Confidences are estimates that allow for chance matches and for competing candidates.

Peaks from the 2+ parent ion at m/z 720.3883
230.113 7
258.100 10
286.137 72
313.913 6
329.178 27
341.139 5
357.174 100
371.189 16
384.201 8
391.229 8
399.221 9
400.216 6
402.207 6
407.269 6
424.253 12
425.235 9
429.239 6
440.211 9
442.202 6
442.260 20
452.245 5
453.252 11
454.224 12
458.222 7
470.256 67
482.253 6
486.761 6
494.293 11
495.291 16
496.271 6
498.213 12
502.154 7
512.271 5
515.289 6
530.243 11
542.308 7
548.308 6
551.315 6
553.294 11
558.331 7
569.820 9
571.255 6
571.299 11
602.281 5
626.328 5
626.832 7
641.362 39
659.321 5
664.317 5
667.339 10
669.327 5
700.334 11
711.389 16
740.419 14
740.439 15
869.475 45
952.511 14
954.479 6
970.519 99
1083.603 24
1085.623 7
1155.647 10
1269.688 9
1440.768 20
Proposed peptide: VADAITEVFSLFK
Estimated confidence: 99%
Modified residues: none
Chemical formula: C68H106N14O20
Theoretical neutral mass: 1438.7708 Da
Precursor error: -6.1 ppm
Intensity explained: 66%
Bonds covered: 9 of 12
Order not shown by the fragments: V1-A2, L11-K13
Peaks accounted for: b(3) = 286.14, a(4) = 329.18, b(4) = 357.17, internal ADAI = 371.19, y(3) = 407.27, a(5) = 442.26, b(5)-H2O = 452.25, b(5) = 470.26, y(4) = 494.29, y(9) 2+ = 542.31, b(6)-H2O = 553.29, b(6) = 571.30, y(11)-H2O 2+ = 626.33, y(11)-NH3 2+ = 626.83, y(5) = 641.36, b(7) = 700.33, precursor-H2O 2+ = 711.39, y(6) = 740.44, y(7) = 869.48, y(8)-H2O = 952.51, y(8) = 970.52, y(9) = 1083.60, y(11) = 1269.69

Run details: Digestion: trypsin.